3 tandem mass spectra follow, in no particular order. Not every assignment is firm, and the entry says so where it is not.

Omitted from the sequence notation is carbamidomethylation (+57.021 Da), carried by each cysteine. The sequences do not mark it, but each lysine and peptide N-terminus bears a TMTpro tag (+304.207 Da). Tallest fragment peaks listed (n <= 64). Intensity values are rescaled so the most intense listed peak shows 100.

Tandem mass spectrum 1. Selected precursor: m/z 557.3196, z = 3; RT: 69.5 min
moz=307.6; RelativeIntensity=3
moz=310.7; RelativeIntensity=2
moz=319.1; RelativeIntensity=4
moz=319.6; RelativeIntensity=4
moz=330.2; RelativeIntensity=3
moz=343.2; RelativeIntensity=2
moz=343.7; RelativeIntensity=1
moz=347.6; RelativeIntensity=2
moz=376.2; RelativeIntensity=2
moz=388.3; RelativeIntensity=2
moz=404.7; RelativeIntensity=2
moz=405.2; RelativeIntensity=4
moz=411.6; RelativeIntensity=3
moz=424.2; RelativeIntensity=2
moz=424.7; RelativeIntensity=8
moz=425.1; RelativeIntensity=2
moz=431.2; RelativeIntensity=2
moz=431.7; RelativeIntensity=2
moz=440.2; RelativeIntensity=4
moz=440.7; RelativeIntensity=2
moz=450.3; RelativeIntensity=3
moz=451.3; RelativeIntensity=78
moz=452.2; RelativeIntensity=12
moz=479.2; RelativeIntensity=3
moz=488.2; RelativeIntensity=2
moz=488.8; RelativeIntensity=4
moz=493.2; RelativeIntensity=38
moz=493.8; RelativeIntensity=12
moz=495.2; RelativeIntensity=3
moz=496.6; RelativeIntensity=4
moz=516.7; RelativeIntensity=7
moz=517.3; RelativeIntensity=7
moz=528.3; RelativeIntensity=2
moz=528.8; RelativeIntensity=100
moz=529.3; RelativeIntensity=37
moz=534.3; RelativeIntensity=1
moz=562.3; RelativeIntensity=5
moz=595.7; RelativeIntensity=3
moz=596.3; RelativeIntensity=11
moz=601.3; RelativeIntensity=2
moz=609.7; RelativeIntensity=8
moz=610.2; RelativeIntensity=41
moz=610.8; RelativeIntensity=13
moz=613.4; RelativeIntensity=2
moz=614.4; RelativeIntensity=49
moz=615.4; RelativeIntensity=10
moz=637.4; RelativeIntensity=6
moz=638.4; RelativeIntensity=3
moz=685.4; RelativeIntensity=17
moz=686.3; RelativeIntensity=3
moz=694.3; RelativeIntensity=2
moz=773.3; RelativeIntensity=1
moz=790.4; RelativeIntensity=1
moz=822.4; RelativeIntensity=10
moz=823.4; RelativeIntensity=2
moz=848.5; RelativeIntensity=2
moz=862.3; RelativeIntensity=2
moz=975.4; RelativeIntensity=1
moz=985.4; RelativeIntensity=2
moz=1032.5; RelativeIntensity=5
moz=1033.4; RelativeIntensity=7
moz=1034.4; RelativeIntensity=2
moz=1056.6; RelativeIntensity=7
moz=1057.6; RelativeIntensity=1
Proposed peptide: HELAETAYK, 0.80
Ions assigned: y1 at 451.3, y2 at 614.4, y3 at 685.4, b6^2+ at 493.2, b7 at 1056.6, b7^2+ at 528.8, b8^2+ at 610.2, y2-18 at 596.3, y1 isotope at 452.2, y2 isotope at 615.4, y3 isotope at 686.3, b7 isotope at 1057.6

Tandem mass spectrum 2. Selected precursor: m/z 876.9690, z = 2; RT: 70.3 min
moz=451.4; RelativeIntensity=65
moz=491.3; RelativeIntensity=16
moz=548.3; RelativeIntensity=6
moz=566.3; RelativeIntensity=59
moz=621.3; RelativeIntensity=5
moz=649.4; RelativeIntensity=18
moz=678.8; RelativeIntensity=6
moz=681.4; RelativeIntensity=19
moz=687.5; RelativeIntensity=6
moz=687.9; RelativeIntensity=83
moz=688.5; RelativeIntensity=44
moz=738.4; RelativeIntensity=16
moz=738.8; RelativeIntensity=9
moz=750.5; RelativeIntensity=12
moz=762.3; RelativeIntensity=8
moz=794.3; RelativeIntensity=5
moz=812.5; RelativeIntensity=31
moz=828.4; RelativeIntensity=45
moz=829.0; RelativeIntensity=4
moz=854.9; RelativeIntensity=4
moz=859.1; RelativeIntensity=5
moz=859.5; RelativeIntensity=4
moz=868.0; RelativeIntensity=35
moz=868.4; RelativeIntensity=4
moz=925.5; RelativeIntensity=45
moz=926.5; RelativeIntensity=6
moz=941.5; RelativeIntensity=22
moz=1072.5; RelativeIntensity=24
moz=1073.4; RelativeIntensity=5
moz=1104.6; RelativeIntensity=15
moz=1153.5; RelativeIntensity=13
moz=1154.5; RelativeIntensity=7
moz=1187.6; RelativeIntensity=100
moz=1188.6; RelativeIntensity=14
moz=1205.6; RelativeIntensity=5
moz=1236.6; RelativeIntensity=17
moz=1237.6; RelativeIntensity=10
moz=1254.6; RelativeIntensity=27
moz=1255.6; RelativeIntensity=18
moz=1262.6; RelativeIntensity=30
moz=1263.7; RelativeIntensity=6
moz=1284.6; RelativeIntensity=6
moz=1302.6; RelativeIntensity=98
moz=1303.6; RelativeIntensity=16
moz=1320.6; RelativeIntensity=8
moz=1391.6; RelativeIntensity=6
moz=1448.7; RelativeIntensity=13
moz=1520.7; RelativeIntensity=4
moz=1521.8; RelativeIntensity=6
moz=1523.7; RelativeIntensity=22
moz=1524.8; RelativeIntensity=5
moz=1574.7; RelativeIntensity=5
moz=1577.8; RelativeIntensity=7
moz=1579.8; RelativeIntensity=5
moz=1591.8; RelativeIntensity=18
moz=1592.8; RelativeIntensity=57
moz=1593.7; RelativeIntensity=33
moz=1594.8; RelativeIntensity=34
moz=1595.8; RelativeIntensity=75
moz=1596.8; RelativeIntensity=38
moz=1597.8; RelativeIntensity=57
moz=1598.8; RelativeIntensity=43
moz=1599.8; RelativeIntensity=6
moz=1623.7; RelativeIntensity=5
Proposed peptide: GEGTYIFDDK, 0.99
Theoretical neutral mass: 1751.9227 Da
Species: Streptomyces formicae
Order not fixed by the main ion series: none
Ions assigned: y1 at 451.4, y2 at 566.3, y3 at 681.4, y4 at 828.4, y5 at 941.5, y6 at 1104.6, y7 at 1205.6, y8 at 1262.6, y9 at 1391.6, b2 at 491.3, b4 at 649.4, b5 at 812.5, b6 at 925.5, b7 at 1072.5, b8 at 1187.6, b9 at 1302.6, y9-18^2+ at 687.5, b5-18 at 794.3, b9-18 at 1284.6, a4 at 621.3, precursor-18^2+ at 868.0, b6 isotope at 926.5, b7 isotope at 1073.4, y8 isotope at 1263.7, b9 isotope at 1303.6

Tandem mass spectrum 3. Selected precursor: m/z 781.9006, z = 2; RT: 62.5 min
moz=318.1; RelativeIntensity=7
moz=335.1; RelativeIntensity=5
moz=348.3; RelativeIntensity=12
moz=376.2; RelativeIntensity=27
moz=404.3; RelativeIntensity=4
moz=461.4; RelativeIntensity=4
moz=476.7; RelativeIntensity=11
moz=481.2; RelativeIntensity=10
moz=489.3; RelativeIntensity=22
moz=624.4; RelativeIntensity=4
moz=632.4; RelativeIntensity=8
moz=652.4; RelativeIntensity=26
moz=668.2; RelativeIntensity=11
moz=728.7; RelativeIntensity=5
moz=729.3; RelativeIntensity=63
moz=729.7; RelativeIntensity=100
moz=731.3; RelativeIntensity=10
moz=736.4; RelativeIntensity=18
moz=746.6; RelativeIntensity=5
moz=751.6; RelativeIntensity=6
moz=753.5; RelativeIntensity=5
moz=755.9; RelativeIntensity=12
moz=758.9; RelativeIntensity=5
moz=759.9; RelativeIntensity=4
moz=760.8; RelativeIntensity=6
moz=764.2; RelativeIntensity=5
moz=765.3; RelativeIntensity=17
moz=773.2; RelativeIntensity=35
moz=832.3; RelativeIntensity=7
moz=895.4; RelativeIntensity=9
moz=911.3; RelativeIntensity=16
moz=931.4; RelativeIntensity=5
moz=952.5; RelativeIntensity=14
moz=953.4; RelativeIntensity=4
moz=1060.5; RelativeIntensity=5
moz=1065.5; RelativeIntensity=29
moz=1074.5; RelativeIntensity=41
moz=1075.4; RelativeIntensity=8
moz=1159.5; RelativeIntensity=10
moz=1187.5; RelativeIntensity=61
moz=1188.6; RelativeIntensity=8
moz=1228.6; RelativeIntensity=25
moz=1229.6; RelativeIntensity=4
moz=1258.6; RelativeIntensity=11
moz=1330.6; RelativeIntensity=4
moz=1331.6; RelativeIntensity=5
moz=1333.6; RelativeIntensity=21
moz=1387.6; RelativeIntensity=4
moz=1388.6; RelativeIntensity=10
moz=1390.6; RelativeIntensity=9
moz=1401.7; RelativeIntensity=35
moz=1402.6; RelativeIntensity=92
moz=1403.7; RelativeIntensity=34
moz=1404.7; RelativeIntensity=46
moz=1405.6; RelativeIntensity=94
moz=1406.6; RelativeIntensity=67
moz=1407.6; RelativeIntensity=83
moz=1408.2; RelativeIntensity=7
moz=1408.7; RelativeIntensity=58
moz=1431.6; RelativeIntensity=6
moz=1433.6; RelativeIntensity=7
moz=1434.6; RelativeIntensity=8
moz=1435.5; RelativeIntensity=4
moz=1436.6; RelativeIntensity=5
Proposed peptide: ALYENGLYCR, 0.99
Theoretical neutral mass: 1561.7884 Da
Species: Streptomyces formicae
Order not fixed by the main ion series: E4-N5
Ions assigned: y2 at 335.1, y5 at 668.2, y7 at 911.3, y8 at 1074.5, y9 at 1187.5, b1 at 376.2, b2 at 489.3, b3 at 652.4, b5 at 895.4, b6 at 952.5, b7 at 1065.5, b8 at 1228.6, b9 at 1388.6, y2-17 at 318.1, y3-17 at 481.2, y6-17 at 765.3, a1 at 348.3, a2 at 461.4, a3 at 624.4, a4 at 753.5, precursor-18^2+ at 773.2, b6 isotope at 953.4, y8 isotope at 1075.4, y9 isotope at 1188.6, b8 isotope at 1229.6

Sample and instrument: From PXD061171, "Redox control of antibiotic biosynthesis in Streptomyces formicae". The material is from Streptomyces formicae. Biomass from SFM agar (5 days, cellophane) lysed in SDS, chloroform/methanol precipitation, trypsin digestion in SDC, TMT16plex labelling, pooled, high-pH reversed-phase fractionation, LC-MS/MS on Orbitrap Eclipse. Recorded for this sample: material: whole-cell biomass; medium: SFM agar; time: 5 days growth. The protease used was trypsin. Instrument: Orbitrap Eclipse (fragmentation by CID). Low-resolution MS/MS; allow 0.5 m/z on fragment masses.